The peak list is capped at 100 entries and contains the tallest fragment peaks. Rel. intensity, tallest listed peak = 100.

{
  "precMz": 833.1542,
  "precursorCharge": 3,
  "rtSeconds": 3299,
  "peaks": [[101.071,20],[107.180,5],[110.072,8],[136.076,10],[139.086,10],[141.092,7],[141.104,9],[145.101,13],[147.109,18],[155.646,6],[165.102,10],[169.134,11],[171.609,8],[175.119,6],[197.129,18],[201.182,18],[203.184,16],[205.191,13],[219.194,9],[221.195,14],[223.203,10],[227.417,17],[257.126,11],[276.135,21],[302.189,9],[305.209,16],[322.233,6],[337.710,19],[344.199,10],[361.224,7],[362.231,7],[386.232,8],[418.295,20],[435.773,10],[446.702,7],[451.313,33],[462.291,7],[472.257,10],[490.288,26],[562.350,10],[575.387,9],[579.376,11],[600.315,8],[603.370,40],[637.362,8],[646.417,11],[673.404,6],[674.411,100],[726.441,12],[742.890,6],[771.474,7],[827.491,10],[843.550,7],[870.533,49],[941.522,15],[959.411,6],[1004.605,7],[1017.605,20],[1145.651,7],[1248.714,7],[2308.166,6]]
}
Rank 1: [iTRAQ8plex]-GQLAPVFQQVAINTFQK[iTRAQ8plex] (confidence 0.90)
Mods: an iTRAQ 8-plex tag on the N-terminus and an iTRAQ 8-plex tag on K17
Elemental formula: C101[13C]14H185N29[15N]2O30
Theoretical neutral mass: 2496.4314 Da
Share of listed intensity explained: 52%
Cleavages seen: 13 of 16
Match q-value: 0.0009
Assignments:
Imm-Q: 101.071
int. PV-CO: 169.134
int. PV: 197.129
whole tag: 305.209
b1: 362.231
y1: 451.313
a2: 462.291
b2: 490.288
y2-NH3: 562.350
a3: 575.387
y2: 579.376
b3: 603.370
a4: 646.417
b4: 674.411
y3: 726.441
b5: 771.474
y4: 827.491
b6: 870.533
y5: 941.522
b7: 1017.605
b8: 1145.651

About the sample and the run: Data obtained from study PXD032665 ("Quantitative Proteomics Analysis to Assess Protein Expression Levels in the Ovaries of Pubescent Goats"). Sample species: Capra hircus. Experimental condition: strain: Anhui white goat; material: ovary; itraq mix: prepubertal and pubertal ovaries. Proteins were digested with trypsin. The experiment used Q Exactive HF as its mass spectrometer.